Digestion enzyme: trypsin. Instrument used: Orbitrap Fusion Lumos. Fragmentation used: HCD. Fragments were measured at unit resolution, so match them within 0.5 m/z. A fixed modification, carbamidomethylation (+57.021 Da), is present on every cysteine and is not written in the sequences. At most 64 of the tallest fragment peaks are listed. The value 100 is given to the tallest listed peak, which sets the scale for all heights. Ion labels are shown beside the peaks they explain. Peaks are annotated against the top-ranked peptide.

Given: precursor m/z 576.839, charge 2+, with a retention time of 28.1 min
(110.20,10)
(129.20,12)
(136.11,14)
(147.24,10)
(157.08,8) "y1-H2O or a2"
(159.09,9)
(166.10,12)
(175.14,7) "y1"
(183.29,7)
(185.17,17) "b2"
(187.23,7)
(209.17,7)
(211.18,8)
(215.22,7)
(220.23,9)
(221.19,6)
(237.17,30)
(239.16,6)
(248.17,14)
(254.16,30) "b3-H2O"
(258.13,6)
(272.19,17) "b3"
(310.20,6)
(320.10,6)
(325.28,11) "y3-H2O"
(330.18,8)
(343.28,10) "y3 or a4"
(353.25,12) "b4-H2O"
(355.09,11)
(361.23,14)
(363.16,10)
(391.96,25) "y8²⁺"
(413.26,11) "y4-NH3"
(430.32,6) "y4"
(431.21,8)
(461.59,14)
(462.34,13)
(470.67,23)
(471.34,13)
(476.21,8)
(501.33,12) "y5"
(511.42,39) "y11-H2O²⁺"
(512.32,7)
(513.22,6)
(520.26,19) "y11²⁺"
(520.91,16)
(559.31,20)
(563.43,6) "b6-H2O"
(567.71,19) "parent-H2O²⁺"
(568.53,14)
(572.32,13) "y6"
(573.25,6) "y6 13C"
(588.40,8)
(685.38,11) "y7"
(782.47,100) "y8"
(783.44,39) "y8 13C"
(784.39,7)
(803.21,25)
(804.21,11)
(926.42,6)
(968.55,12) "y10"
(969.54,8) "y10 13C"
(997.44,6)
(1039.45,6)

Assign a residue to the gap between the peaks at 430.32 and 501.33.
For a gap of 71.01, the match is alanine (A), with residue mass 71.04.

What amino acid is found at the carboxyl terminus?
Arginine, R.

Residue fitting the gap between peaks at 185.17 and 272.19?
The difference is 87.02, which corresponds to serine (S), residue mass 87.03.

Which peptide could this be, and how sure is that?
IASVPLAASPAR [0.99]

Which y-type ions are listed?
y1, y4, y5, y6, y7, y8, y10 and y11.

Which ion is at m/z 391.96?
m/z 391.96, ion y8²⁺, the last 8 residues (PLAASPAR), charge 2+.

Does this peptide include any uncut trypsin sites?
None were missed.